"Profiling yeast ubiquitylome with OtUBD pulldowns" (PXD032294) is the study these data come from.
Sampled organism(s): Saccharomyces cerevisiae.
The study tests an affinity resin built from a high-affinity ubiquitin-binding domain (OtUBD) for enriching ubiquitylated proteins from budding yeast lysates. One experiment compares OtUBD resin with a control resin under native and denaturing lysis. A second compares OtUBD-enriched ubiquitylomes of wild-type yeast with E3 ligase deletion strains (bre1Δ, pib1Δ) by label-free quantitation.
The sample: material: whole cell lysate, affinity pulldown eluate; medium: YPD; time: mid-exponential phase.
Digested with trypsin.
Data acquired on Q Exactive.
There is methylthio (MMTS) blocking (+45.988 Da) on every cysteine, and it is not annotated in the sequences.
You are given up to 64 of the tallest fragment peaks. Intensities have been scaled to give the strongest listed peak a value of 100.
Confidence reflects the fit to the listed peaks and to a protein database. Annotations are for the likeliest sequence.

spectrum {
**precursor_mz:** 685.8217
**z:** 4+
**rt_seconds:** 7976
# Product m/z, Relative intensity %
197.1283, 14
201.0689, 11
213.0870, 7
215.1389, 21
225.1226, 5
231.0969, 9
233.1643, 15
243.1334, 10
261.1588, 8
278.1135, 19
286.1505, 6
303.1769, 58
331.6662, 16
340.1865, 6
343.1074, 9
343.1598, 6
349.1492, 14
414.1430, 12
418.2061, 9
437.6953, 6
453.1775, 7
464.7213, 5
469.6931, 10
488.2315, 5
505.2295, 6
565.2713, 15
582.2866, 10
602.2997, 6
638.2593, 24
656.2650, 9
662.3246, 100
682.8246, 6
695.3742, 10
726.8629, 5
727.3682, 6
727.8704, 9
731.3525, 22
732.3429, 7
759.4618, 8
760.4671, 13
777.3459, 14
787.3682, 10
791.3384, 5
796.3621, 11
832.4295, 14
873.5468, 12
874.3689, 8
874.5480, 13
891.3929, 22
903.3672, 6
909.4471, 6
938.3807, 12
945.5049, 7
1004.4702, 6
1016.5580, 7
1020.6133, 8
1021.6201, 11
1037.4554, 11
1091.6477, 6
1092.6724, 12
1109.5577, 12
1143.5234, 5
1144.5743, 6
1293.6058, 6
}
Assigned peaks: b7(2+) 469.6931 | y5 582.2866 | y13(2+) 682.8246 | y6 695.3742 | y14(2+) 731.3525 | y15-NH3(2+) 787.3682 | b6 791.3384 | y7 832.4295 | b7 938.3807 | y8 945.5049 | y9 1016.5580 | b8 1037.4554 | y12 1293.6058
Best match: YTHQFNM(+15.99)VIEPACGAALHLGYNTK
Posterior probability: 90%
PTMs: oxidation on M7
Elemental formula: C121H182N32O35S3
Calculated monoisotopic mass: 2739.2607 Da
Cleavages seen: 11 of 23
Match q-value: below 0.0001
Source protein: Catabolic L-serine/threonine dehydratase (CHA1, P25379)
Residues the ladder does not order: Y1-N6, I9-E10, C13-A15, G20-K24